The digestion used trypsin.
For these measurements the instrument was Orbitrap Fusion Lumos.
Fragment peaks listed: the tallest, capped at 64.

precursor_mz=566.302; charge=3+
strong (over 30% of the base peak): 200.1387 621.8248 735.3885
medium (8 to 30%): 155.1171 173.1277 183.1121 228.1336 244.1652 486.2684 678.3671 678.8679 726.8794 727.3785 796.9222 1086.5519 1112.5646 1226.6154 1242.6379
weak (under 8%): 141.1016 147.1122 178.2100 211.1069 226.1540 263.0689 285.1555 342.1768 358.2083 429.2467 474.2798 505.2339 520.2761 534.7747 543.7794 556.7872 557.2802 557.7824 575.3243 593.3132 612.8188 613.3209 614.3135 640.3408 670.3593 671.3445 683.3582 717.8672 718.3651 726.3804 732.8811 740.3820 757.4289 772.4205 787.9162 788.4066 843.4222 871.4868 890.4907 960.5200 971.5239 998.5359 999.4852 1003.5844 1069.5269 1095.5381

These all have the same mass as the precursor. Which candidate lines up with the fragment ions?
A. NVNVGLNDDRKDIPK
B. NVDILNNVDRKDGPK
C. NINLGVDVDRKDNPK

Choice C (NINLGVDVDRKDNPK).

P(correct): 99%
Peak assignments: 147.1122: y1, 200.1387: a2, 211.1069: b2-NH3, 226.1540: y2-H2O, 228.1336: b2, 244.1652: y2, 285.1555: internal-NLG, 342.1768: b3, 358.2083: y3, 486.2684: y8²⁺, 534.7747: y9-H2O²⁺, 543.7794: y9²⁺, 593.3132: y10²⁺, 612.8188: y11-H2O²⁺, 613.3209: y11-H2O²⁺+i, 621.8248: y11²⁺, 678.3671: y12²⁺, 678.8679: y12²⁺+i, 718.3651: b13-H2O²⁺, 726.3804: b7, 726.8794: y13-NH3²⁺, 727.3785: b13²⁺, 735.3885: y13²⁺, 757.4289: y6, 971.5239: y8, 1069.5269: y9-NH3, 1086.5519: y9, 1242.6379: y11